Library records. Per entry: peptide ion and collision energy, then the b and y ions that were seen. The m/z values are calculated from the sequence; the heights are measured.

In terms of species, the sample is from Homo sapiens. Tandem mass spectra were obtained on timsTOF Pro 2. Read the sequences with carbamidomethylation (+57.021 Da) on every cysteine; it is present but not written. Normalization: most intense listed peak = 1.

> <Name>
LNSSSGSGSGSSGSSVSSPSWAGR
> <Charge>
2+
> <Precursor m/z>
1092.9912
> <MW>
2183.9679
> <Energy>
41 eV
Mass	abundance	label
633.2838	0.355	b7
673.3416	0.677	y6
760.3737	1.000	y7
847.4057	1.000	y8
946.4741	0.226	y9
1008.4229	0.161	b12
1152.4763	0.516	b14
1264.5917	0.984	y13
1495.6771	0.387	y16
1512.6409	0.645	b18
1609.6936	0.161	b19
$$$$

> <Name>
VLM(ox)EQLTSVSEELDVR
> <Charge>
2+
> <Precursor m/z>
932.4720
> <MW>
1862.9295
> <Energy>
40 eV
Mass	abundance	label
360.1952	0.933	b3
389.2143	0.541	y3
502.2984	0.797	y4
617.2963	0.648	b5
730.3804	0.689	b6
760.3835	0.311	y6
831.4280	0.351	b7
847.4156	0.648	y7
946.4840	1.000	y8
1134.5637	0.487	y10
1247.6478	0.729	y11
1504.7489	0.311	y13
$$$$

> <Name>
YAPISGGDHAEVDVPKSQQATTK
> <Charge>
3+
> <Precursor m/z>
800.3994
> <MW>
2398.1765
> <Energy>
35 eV
Mass	abundance	label
235.1077	0.377	b2
332.1605	0.704	b3
445.2445	0.561	b4
494.7747	0.959	y9++
532.2766	0.571	b5
544.3090	0.735	y10++
589.2980	0.337	b6
601.8224	0.367	y11++
656.7938	0.704	b13++
715.8779	0.408	y13++
751.3965	0.459	y14++
754.8544	0.531	b15++
761.3464	0.102	b8
763.3945	0.929	y7
819.9259	1.000	y15++
891.4894	0.418	y8
898.4053	0.439	b9
905.9501	0.265	y17++
926.4472	0.877	b18++
934.4609	0.633	y18++
969.4424	0.867	b10
977.9769	0.714	y19++
988.5422	0.602	y9
1034.5189	0.398	y20++
1083.0453	0.673	y21++
1087.6106	0.143	y10
1098.4851	0.102	b11
1202.6376	0.255	y11
1312.5804	0.204	b13
$$$$

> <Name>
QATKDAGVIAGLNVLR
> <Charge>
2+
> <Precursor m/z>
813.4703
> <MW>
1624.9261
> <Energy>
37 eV
Mass	abundance	label
544.2726	0.663	b5
614.3984	0.600	y5
615.3097	0.800	b6
671.4199	0.975	y6
672.3311	0.688	b7
742.4570	0.962	y7
771.3995	0.475	b8
855.5411	0.900	y8
884.4836	0.862	b9
954.6095	0.900	y9
955.5208	0.612	b10
1011.6309	0.425	y10
1082.6681	0.262	y11
1125.6262	0.475	b12
1197.6949	1.000	y12
1239.6692	0.137	b13
1325.7899	0.125	y13
1426.8376	0.137	y14
$$$$

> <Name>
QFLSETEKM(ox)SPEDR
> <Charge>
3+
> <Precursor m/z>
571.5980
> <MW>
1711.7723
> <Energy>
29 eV
Mass	abundance	label
276.1343	0.193	b2
290.1459	0.220	y2
375.6580	0.151	y6++
389.2183	0.287	b3
419.1885	0.190	y3
439.7055	0.185	y7++
476.2504	0.179	b4
504.2267	0.190	y8++
516.2413	0.496	y4
554.7506	0.642	y9++
555.7604	0.141	b9++
599.2764	0.162	b10++
603.2733	0.523	y5
605.2930	0.196	b5
619.2719	0.350	y10++
662.7879	1.000	y11++
719.3300	0.259	y12++
750.3087	0.207	y6
769.8376	0.187	b13++
792.8641	0.099	y13++
835.3832	0.080	b7
878.4036	0.102	y7
1007.4462	0.146	y8
1324.5685	0.113	y11
1423.6410	0.028	b12
$$$$

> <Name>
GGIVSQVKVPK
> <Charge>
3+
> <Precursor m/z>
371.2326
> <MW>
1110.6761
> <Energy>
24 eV
Mass	abundance	label
244.1656	0.247	y2
385.2320	0.304	b8++
393.2476	0.603	y7++
414.2347	0.335	b5
442.7818	0.933	y8++
471.3289	0.397	y4
483.2926	0.345	b10++
527.8346	0.304	y10++
542.2933	0.443	b6
570.3973	1.000	y5
698.4559	0.258	y6
769.4567	0.165	b8
785.4880	0.454	y7
868.5251	0.191	b9
884.5564	0.196	y8
$$$$

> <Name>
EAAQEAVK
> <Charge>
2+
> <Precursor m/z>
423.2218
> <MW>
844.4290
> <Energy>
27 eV
Mass	abundance	label
246.1812	0.216	y2
317.2183	0.353	y3
400.1827	0.197	b4
446.2609	0.427	y4
574.3195	0.642	y5
645.3566	1.000	y6
716.3937	0.867	y7
$$$$

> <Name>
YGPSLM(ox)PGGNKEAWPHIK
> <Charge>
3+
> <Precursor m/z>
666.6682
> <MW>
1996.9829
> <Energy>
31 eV
Mass	abundance	label
590.3171	0.466	y10++
618.8278	0.267	y11++
665.2963	0.182	b6
667.3542	1.000	y12++
680.3879	0.415	y5
740.8719	0.312	y13++
751.4250	0.540	y6
840.9299	0.477	y15++
880.4676	0.182	y7
889.4564	0.466	y16++
917.9670	0.193	y17++
1179.6270	0.062	y10
1333.7012	0.062	y12
$$$$

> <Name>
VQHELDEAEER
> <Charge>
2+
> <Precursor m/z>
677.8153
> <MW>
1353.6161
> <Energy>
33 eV
Mass	abundance	label
365.1932	0.544	b3
494.2358	0.584	b4
607.3198	0.664	b5
633.2839	1.000	y5
722.3468	0.555	b6
851.3893	0.555	b7
861.3948	0.673	y7
990.4374	0.228	y8
1127.4963	0.485	y9
1180.5117	0.396	b10
$$$$

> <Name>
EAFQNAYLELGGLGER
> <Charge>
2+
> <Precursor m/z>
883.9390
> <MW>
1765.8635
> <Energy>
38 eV
Mass	abundance	label
304.1616	0.158	y2
348.1554	0.121	b3
361.1830	0.203	y3
474.2671	0.169	y4
476.2140	0.238	b4
531.2885	0.216	y5
588.3100	1.000	y6
590.2569	0.260	b5
661.2940	0.644	b6
701.3940	0.417	y7
824.3574	0.250	b7
830.4366	0.625	y8
937.4414	0.123	b8
943.5208	0.811	y9
1066.4840	0.136	b9
1106.5841	0.502	y10
1177.6212	0.203	y11
1179.5681	0.062	b10
1236.5895	0.053	b11
1291.6641	0.131	y12
1293.6110	0.048	b12
1406.6951	0.031	b13
1419.7227	0.064	y13
1566.7911	0.065	y14
$$$$

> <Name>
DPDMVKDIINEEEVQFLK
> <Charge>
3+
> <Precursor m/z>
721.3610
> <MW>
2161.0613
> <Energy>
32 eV
Mass	abundance	label
213.0870	0.387	b2
328.1139	1.000	b3
401.1760	0.268	b7++
407.2653	0.599	y3
459.1544	0.416	b4
511.2637	0.486	y8++
514.2601	0.704	b9++
535.3239	0.732	y4
558.2228	0.232	b5
568.2852	0.437	y9++
571.2816	0.359	b10++
634.3923	0.641	y5
635.8029	0.697	b11++
681.3692	0.838	y11++
686.3178	0.289	b6
700.3241	0.641	b12++
738.8827	0.253	y12++
763.4349	0.655	y6
764.8454	0.451	b13++
801.3447	0.401	b7
802.9302	0.493	y13++
814.3796	0.162	b14++
852.4644	0.423	y14++
878.4089	0.296	b15++
892.4775	0.479	y7
914.4288	0.359	b8
917.9846	0.401	y15++
951.9431	0.430	b16++
975.4980	0.430	y16++
1021.5201	0.359	y8
1027.5128	0.268	b9
1135.5630	0.514	y9
1141.5558	0.183	b10
1248.6471	0.183	y10
1270.5984	0.345	b11
$$$$

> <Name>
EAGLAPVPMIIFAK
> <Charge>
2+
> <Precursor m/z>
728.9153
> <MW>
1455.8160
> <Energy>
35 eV
Mass	abundance	label
258.1085	0.304	b3
365.2183	0.122	y3
371.1925	0.486	b4
442.2296	0.378	b5
478.3024	0.294	y4
638.3508	0.178	b7
722.4269	0.411	y6
819.4797	0.514	y7
918.5481	0.229	y8
979.5281	0.103	b10
1015.6009	1.000	y9
1086.6381	0.308	y10
1092.6122	0.271	b11
1199.7220	0.215	y11
1256.7435	0.098	y12
$$$$

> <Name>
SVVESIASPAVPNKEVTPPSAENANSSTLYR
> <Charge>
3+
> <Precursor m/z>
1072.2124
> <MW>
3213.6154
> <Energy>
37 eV
Mass	abundance	label
338.1823	0.210	y2
415.2187	0.115	b4
451.2664	0.115	y3
502.2508	0.124	b5
552.3140	0.147	y4
615.3348	0.208	b6
639.3461	0.138	y5
686.3719	0.282	b7
690.3801	0.196	b14++
726.3781	0.112	y6
753.8628	1.000	y14++
754.9014	0.141	b15++
773.4039	0.254	b8
804.3867	0.210	y15++
804.4356	0.118	b16++
840.4210	0.124	y7
854.9594	0.429	b17++
870.4567	0.072	b9
903.4858	0.187	b18++
911.4581	0.196	y8
941.4938	0.032	b10
982.4896	0.029	y18++
1025.5011	0.147	y9
1031.0468	0.167	b21++
1040.5623	0.231	b11
1088.0375	0.089	y20++
1095.5681	0.069	b22++
1137.5717	0.213	y21++
1152.5895	0.144	b23++
1154.5437	0.081	y10
1188.1080	0.072	b24++
1221.6166	0.208	y23++
1245.1295	0.086	b25++
1265.1326	0.242	y24++
1300.6511	0.130	y25++
1357.1932	0.081	y26++
1400.7092	0.158	y27++
1465.2305	0.112	y28++
1506.7183	0.173	y14
1508.7955	0.153	b15
1607.7660	0.141	y15
1607.8639	0.112	b16
$$$$

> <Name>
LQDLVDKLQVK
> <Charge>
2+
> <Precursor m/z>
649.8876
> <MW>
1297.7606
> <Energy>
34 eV
Mass	abundance	label
242.1499	0.286	b2
246.1812	0.462	y2
357.1768	0.676	b3
374.2398	0.276	y3
470.2609	0.271	b4
487.3239	0.352	y4
569.3293	0.262	b5
615.4188	0.448	y5
684.3563	0.262	b6
730.4457	0.786	y6
812.4512	0.176	b7
829.5142	1.000	y7
925.5353	0.291	b8
942.5983	0.286	y8
1053.5939	0.157	b9
1057.6252	0.743	y9
1152.6624	0.305	b10
1185.6837	0.314	y10
$$$$